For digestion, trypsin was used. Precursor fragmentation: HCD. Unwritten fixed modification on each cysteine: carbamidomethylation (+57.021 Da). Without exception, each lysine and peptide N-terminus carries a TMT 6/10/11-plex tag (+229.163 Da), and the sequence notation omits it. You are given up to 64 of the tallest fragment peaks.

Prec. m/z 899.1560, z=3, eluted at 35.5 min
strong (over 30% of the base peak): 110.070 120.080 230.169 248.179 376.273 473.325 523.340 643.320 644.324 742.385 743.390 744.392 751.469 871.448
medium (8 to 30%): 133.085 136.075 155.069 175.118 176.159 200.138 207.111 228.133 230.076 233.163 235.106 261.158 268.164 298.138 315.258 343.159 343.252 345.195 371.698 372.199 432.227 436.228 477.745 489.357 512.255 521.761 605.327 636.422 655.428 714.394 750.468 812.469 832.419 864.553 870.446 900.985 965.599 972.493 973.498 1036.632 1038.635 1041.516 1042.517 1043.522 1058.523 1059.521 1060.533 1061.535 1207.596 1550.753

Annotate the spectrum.
376.273	y1
523.340	y2
636.422	y3
750.468	y4
345.195	b1
432.227	b2
643.320	b4
742.385	b5
870.446	b6
1058.523	b8
714.394	a5
343.159	LDN internal
120.080	immonium F
230.169	intact tag
1059.521	b8 13C
1060.533	b8 13C2
1061.535	b8 13C3

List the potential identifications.
DSPNVQTSFLDNIATLNIFK - 0.99

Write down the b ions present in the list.
b1, b2, b4, b5, b6 and b8.